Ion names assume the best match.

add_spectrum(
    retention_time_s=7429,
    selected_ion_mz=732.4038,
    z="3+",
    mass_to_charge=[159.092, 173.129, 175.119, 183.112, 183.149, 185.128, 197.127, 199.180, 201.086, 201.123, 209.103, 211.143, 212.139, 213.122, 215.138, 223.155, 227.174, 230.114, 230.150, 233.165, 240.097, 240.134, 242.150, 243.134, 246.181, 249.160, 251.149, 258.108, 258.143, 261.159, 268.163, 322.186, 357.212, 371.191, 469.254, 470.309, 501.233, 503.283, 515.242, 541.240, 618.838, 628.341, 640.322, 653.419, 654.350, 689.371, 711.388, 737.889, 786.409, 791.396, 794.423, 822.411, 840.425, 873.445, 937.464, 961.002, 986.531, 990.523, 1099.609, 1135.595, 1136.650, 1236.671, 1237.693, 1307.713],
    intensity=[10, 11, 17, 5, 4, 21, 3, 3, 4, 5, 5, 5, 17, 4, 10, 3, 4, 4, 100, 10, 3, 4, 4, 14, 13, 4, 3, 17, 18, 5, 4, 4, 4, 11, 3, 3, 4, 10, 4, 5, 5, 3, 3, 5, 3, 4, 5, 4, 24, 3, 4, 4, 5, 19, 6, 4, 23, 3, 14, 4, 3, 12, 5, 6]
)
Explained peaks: 246.181 -> y2 +VK, 503.283 -> y5 +GAE, 689.371 -> y6 +W, 786.409 -> y7 +P, 873.445 -> y8 +S, 986.531 -> y9 +L, 1099.609 -> y10 +I, 1236.671 -> y11 +H, 618.838 -> y11²⁺, 1307.713 -> y12 +A, 654.350 -> y12²⁺, 258.143 -> b2 +(cam)-SL, 515.242 -> b4 +QE, 628.341 -> b5 +L, 357.212 -> y3-H2O, 961.002 -> y17-NH3²⁺, 240.134 -> b2-H2O, 230.150 -> a2, 173.129 -> int LS-CO, 183.112 -> int LS-H2O, 185.128 -> int LA, 199.180 -> int IL-CO, 201.086 -> int AE, 201.123 -> int LS, 209.103 -> int AH, 215.138 -> int EL-CO, 223.155 -> int HI-CO, 227.174 -> int IL, 230.114 -> int QE-CO, 233.165 -> int LF-CO, 240.097 -> int QE-H2O, 242.150 -> int LQ, 243.134 -> int EL, 251.149 -> int HI, 258.108 -> int QE, 261.159 -> int LF, 322.186 -> int LAH, 371.191 -> int LQE, 469.254 -> int FLAH, 541.240 -> int PWGAE, 159.092 -> W immonium
Ranking: {"(cam)-SLQELFLAHILSPWGAEVK": "70%"}

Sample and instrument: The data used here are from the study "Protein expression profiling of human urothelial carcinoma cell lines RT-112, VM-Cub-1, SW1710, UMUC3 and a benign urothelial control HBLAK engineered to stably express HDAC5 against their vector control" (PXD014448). The sample under study is from Homo sapiens. Sample details: strain: SW1710; material: cultured cells; genotype: HDAC5 overexpression (lentiviral); health: urothelial carcinoma; medium: DMEM GlutaMAX with 10% fetal calf serum. Protease for the digest: trypsin. Recorded with HCD fragmentation (instrument: Q Exactive).